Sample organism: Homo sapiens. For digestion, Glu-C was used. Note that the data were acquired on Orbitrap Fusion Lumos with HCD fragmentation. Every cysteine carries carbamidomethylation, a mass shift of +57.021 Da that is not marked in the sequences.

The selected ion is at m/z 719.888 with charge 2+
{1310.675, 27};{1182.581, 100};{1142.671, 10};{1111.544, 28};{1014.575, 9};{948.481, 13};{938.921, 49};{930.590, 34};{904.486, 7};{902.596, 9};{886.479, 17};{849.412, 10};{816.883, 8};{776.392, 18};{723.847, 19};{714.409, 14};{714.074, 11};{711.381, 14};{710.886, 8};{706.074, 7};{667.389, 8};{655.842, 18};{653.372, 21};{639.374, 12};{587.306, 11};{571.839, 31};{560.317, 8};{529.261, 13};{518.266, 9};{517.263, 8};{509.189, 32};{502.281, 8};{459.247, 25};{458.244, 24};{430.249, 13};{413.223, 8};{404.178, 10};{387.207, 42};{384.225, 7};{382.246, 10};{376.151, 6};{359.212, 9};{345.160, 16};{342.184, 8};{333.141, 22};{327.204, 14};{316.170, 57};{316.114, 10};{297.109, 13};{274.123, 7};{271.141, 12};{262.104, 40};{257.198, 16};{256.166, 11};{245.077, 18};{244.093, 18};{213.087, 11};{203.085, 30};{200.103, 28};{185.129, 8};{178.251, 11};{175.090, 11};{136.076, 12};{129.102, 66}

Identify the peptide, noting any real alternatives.
KKAYVRLAPDYD
Estimated confidence: 0.99

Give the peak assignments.
y2 (297.109) | y4 (509.189) | y7 (849.412) | y8 (948.481) | y9 (1111.544) | y10 (1182.581) | y11 (1310.675) | y11^2 (655.842) | b2 (257.198) | b8 (930.590) | b10 (1142.671) | b10^2 (571.839) | b11^2 (653.372) | a8 (902.596) | parent-H2O^2 (710.886) | parent-NH3^2 (711.381) | int PDY (376.151) | imm Y (136.076)

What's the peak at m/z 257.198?
The signal at m/z 257.198 is annotated b2: the first 2 residues (KK), charge 1+.